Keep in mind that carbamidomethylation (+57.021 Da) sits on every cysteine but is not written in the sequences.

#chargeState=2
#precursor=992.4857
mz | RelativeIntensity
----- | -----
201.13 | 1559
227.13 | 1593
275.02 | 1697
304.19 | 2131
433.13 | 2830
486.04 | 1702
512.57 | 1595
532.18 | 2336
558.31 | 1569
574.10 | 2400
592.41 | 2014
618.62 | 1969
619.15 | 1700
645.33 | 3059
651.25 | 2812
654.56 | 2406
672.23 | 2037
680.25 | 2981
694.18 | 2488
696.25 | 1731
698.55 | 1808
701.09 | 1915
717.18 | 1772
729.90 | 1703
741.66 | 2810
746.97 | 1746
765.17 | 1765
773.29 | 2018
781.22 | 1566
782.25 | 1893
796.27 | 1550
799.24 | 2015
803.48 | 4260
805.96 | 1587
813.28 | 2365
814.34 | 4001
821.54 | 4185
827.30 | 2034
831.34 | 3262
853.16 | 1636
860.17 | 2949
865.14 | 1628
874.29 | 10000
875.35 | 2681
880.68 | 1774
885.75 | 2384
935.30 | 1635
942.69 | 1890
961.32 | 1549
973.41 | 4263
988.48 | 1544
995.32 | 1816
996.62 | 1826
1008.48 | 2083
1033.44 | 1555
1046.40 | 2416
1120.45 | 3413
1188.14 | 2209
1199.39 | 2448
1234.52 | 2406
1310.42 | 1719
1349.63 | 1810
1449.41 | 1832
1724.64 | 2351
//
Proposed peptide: IFCNTNNFVTQIVEER (firm)
Chemical formula: C86H134N24O28S
Bond coverage: 10 of 15
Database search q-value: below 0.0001
Protein's organism: Trichodesmium erythraeum
Interpreted peaks:
304.19,y(2)
433.13,y(3)
532.18,y(4)
619.15,b(5)-NH3
645.33,y(5)
773.29,y(6)
782.25,y(13)^2+
874.29,y(7)
875.35,y(7) isotope
973.41,y(8)
1120.45,y(9)
1234.52,y(10)

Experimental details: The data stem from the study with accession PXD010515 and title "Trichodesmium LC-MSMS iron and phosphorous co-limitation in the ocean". Source species: Trichodesmium erythraeum IMS101. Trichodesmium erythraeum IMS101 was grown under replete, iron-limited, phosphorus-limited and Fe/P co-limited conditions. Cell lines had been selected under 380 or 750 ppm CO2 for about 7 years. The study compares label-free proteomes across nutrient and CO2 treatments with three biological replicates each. Sample conditions: strain: IMS101. Proteolytic enzyme: trypsin. Tandem mass spectra were obtained on Orbitrap Fusion. Fragments were measured at unit resolution, so match them within 0.5 m/z.